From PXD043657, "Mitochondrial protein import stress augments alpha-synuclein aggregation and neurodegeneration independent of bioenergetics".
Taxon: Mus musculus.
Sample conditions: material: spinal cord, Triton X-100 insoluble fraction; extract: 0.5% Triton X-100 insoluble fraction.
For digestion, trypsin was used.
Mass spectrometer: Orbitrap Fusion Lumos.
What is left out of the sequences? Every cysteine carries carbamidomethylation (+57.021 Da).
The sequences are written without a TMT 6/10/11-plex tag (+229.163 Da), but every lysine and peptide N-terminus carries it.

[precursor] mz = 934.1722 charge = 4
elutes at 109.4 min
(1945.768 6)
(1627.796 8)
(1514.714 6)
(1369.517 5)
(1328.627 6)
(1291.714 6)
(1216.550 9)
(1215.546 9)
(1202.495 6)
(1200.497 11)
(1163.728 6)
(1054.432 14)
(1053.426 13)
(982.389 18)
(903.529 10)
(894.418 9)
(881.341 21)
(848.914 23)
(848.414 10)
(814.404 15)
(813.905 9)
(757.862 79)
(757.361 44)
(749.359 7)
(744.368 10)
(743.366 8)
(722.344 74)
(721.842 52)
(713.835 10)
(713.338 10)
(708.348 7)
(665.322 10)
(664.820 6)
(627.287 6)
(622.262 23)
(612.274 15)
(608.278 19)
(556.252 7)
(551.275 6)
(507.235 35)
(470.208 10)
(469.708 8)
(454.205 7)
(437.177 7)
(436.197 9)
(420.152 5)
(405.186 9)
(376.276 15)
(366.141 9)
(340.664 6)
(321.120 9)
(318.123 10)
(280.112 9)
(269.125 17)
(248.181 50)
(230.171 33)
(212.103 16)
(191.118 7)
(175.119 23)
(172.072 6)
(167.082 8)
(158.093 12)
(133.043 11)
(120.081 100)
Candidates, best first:
#1 Q(-nh3)TFTGHESDINAICFFPNGNAFATGSDDATCR, long shot, 35%
Measured neutral mass: 3732.660 Da
Labelled peaks: 120.081 is immonium F, 757.862 is b12²⁺ iso1, 722.344 is b11²⁺ iso1, 721.842 is b11²⁺, 757.361 is b12²⁺, 507.235 is y4, 230.171 is tag ion, 622.262 is y5, 175.119 is y1, 881.341 is y8, 608.278 is b9²⁺, 982.389 is y9, 269.125 is internal-PNG, 212.103 is internal-PN, 814.404 is b13²⁺ iso1, 1054.432 is y19²⁺, 1053.426 is y10, 158.093 is y1-NH3, 133.043 is immonium C(cam), 1200.497 is y11, 318.123 is y2-NH3, 665.322 is b10²⁺ iso1, 813.905 is b13²⁺, 1216.550 is b9 iso1, 1215.546 is b9, 436.197 is y3, 454.205 is internal-PNGNA, 664.820 is b10²⁺, 172.072 is internal-NG, 1328.627 is b10